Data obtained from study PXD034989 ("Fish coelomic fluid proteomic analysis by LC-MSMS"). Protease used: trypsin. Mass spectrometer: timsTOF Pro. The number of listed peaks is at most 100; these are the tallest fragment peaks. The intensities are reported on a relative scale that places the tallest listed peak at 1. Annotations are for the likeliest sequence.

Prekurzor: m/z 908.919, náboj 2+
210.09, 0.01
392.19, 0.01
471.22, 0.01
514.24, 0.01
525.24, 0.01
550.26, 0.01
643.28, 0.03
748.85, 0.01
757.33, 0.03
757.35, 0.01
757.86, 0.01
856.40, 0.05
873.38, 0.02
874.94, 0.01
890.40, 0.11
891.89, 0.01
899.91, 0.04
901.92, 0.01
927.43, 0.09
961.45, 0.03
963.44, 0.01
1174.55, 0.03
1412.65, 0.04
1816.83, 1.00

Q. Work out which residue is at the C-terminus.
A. K, that is, lysine.

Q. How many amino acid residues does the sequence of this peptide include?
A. Number of residues: 17.

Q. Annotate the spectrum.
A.
- y3, 392.19
- y5, 550.26
- y8, 890.40
- y11, 1174.55
- y13, 1412.65
- y14++, 757.35
- b6, 643.28
- b7, 757.33
- b8, 856.40
- b9, 927.43
- y8-NH3, 873.38
- p-H2O++, 899.91
- p, 1816.83

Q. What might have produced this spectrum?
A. ATMTHTNVAPQDGTMNK (very high, 99%)

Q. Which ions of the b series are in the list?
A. b6, b7, b8 and b9.

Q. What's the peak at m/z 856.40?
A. m/z 856.40 is b8: the first 8 residues (ATMTHTNV), charge 1+.